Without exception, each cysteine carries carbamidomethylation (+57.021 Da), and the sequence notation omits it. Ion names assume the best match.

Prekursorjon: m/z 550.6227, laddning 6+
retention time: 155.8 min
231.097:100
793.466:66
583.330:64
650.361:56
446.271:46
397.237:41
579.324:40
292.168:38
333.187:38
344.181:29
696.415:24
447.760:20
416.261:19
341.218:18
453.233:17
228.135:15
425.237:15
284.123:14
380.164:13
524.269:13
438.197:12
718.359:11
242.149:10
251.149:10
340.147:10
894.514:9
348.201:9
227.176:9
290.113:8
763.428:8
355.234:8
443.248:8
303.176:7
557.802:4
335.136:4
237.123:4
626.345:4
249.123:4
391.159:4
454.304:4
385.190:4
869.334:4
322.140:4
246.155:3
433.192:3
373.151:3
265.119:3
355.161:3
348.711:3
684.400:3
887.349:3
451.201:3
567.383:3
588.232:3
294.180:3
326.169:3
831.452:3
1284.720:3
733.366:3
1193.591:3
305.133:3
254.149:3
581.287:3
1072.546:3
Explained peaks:
246.155 y2 +AR
333.187 y3 +S
446.271 y4 +I
583.330 y5 +H
292.168 y5++
696.415 y6 +L
348.711 y6++
793.466 y7 +P
397.237 y7++
894.514 y8 +T
447.760 y8++
557.802 y10++ +GY
231.097 b2 +TE
344.181 b3 +I
443.248 b4 +V
326.169 b3-H2O
425.237 b4-H2O
227.176 int LL
228.135 int VQ
237.123 int YT-CO
242.149 int QL
251.149 int LH
265.119 int YT
284.123 int PDA
322.140 int GYT
335.136 int NGY
341.218 int IVQ
348.201 int PLH
355.161 int PDAA
355.234 int QLL
454.304 int IVQL
Candidates, best first:
* TEIVQLLLQHMAHPDAATTNGYTPLHISAR (probable, 90%)
Modified residues: none; Molecular formula: C145H232N42O44S; Calculated monoisotopic mass: 3297.6928 Da; Precursor mass error: -0.1 ppm; Share of listed intensity explained: 69%; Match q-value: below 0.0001; Source protein: Ankyrin-2 (Ank2, Q8C8R3); Taxon: Mus musculus; Neutral mass: 3297.693 Da

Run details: The sample is from Mus musculus. The study asks whether activated Gαo directly binds effector proteins in the brain. Gαo complexes were immunopurified from mouse brain lysates pretreated with GDP or GTPγS, with control IgG immunoprecipitations as negative controls, in triplicate, and analysed by LC-MS/MS to find proteins enriched with active Gαo. The sample: material: whole brain lysate immunoprecipitate; treatment: anti-Gαo IP, GTPγS; dose: 100 µM nucleotide; extract: gel plug in-gel tryptic digest. Peptides were produced with trypsin as the protease. The experiment used Q Exactive Plus as its mass spectrometer.